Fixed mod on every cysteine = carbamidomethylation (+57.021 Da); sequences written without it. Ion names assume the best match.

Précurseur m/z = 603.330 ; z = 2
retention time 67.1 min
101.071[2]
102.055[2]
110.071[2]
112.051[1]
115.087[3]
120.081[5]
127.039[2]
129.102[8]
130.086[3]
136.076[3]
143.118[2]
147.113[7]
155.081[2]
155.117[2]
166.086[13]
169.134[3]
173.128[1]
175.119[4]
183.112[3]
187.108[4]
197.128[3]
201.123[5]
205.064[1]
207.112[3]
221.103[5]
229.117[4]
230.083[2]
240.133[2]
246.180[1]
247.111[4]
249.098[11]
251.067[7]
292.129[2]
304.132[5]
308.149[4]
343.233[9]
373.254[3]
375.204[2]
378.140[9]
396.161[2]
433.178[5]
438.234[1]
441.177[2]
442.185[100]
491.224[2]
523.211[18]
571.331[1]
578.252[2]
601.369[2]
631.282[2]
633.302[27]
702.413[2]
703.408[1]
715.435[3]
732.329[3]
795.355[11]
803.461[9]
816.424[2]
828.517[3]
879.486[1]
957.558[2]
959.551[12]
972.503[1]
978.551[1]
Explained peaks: Imm-Q 101.071, Imm-E 102.055, Imm-H 110.071, y1-H2O 129.102, y1-NH3 130.086, y1 147.113, a2 221.103, y2 246.180, b2 249.098, y3 343.233, b3 378.140, b4 491.224, b5 578.252, b6-H2O 631.282, y7 715.435, b7-H2O 732.329, y8 828.517, y9 957.558
Ranking:
  (-17.03)-QHELSATLPVK, 0.99
Mods: cyclisation to pyroglutamate on the N-terminus | Formula: C54H88N14O17 | Monoisotopic mass: 1204.6452 Da | Share of listed intensity explained: 20% | Backbone bonds with an ion: 7 of 10 | Source protein: Ferredoxin thioredoxin reductase alpha chain domain-containing protein (D9Q98_006055, A0A9D4TX09) | Protein's organism: Chlorella vulgaris | Order taken from the database: Q1-H2, A6-L8

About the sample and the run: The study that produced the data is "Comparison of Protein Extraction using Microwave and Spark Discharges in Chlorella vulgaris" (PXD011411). In terms of species, the sample is from Chlorella vulgaris. The study compares protein extraction from the green alga Chlorella vulgaris by classical microwave treatment and by a self-developed spark discharge (plasma), and looks at protein modifications to judge which method is gentler. Proteins were recovered from the supernatant and the pellet, processed either directly after treatment or after 2 h incubation on ice. The sample: material: whole cells; treatment: spark discharge; extract: pellet; time: directly processed. The proteins underwent trypsin digestion. Mass spectrometer: Q Exactive. Fragmentation method: HCD.